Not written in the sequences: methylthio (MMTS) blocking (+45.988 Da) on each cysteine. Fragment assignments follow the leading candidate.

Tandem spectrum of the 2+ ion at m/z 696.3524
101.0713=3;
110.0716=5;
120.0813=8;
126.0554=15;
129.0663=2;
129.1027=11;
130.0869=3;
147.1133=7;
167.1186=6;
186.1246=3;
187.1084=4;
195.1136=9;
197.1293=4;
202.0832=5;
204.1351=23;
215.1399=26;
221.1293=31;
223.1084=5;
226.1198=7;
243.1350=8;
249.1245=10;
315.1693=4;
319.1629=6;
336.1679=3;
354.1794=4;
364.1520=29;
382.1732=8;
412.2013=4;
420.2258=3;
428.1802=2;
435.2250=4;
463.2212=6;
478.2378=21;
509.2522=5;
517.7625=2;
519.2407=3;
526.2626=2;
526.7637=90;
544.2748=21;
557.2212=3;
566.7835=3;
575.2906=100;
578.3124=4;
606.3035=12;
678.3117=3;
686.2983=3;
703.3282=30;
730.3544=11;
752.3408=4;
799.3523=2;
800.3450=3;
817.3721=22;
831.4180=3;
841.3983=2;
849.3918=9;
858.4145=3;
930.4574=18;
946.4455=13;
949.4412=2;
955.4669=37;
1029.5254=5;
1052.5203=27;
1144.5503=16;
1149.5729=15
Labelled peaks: 101.0713 -> Q immonium, 129.1027 -> y1-H2O+, 130.0869 -> y1-NH3+, 147.1133 -> y1+, 167.1186 -> internal PP-CO, 186.1246 -> y2-H2O+, 187.1084 -> y2-NH3+, 195.1136 -> internal PP, 204.1351 -> y2+, 215.1399 -> a2+, 226.1198 -> internal PQ, 243.1350 -> b2+, 319.1629 -> y3+, 412.2013 -> internal PQW, 420.2258 -> internal PPPQ, 478.2378 -> y8++, 509.2522 -> internal PPQW, 517.7625 -> y9-H2O++, 526.2626 -> y5-H2O+, 526.7637 -> y9++, 544.2748 -> y5+, 575.2906 -> y10++, 606.3035 -> internal PPPQW, 730.3544 -> y6+, 752.3408 -> internal PQWPQD, 858.4145 -> y7+, 955.4669 -> y8+, 1052.5203 -> y9+, 1149.5729 -> y10+
Top candidate: EIPPPQWPQDGK - 99%
Modified residues: none | Error: +1.5 ppm | Matched intensity: 62% | Cleavages seen: 9 of 11 | Organism: Saccharomyces cerevisiae | Stretches of unproven order: E1-I2, P8-Q9

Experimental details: The specimen is from Saccharomyces cerevisiae. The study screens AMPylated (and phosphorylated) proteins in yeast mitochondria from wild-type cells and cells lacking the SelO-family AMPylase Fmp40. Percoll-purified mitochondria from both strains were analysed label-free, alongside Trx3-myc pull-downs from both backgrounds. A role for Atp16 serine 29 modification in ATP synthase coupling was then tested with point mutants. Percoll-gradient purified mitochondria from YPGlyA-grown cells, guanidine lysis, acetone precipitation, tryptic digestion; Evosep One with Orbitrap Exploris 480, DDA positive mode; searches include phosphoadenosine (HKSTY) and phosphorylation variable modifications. The sample: material: mitochondria; method: Orbitrap Exploris 480, DDA positive mode. Cleaved with trypsin.